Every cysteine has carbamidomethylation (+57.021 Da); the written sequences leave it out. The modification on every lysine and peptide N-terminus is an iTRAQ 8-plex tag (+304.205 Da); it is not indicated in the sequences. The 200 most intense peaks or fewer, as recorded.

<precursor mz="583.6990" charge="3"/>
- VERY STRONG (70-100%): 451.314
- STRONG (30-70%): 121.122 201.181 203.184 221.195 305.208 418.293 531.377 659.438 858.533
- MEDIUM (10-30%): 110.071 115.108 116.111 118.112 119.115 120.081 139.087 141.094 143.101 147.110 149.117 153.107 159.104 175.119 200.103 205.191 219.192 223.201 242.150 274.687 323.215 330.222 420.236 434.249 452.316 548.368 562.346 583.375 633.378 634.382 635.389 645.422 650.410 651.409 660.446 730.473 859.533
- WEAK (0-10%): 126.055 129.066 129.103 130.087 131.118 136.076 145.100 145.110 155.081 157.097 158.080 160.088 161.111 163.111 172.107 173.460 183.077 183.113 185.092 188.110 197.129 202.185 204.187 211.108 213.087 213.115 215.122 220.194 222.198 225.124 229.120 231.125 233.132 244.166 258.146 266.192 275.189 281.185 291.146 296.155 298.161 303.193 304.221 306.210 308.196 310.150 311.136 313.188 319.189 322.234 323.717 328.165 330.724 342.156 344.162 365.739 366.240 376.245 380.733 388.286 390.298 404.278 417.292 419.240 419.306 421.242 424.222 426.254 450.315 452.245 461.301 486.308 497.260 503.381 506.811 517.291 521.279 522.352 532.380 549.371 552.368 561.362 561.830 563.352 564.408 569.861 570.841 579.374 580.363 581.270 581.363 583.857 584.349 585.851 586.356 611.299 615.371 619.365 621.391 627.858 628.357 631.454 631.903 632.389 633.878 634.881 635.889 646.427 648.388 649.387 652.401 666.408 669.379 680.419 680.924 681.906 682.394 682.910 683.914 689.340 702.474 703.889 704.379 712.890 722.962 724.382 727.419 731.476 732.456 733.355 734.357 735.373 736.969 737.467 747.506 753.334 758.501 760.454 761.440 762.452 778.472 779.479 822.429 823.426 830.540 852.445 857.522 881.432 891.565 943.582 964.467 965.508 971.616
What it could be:
1) LLQAQLQAQK | 0.99
Elemental formula: C64[13C]14H137N21[15N]2O21 | Intensity explained: 35% | Species: Sus scrofa
Peak identities: 115.108 is tag reporter, 116.111 is tag reporter, 118.112 is tag reporter, 119.115 is tag reporter, 121.122 is tag reporter, 313.188 is int LQA, 390.298 is a1, 418.293 is b1, 451.314 is y1, 452.316 is y1 isotope, 503.381 is a2, 531.377 is b2, 532.380 is b2 isotope, 561.362 is y2-H2O, 562.346 is y2-NH3, 563.352 is y2-NH3 isotope, 579.374 is y2, 633.378 is y3-NH3, 650.410 is y3, 651.409 is y3 isotope, 659.438 is b3, 660.446 is b3 isotope, 666.408 is y9²⁺, 702.474 is a4, 730.473 is b4, 731.476 is b4 isotope, 760.454 is y4-H2O, 761.440 is y4-NH3, 778.472 is y4, 779.479 is y4 isotope, 830.540 is a5, 858.533 is b5, 859.533 is b5 isotope, 891.565 is y5, 971.616 is b6

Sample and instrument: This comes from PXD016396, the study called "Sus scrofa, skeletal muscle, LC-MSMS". Species: Sus scrofa domesticus. Experimental condition: run type: fraction series; strain: Duroc x Landrace x Large White crossbred; material: longissimus dorsi skeletal muscle; multiplexed diets: control (1.31% lysine), lysine deficiency (0.83% lysine), lysine rescue, pooled reference; fraction: 8. The protease here was trypsin. Instrument: Orbitrap Fusion; fragmentation: HCD.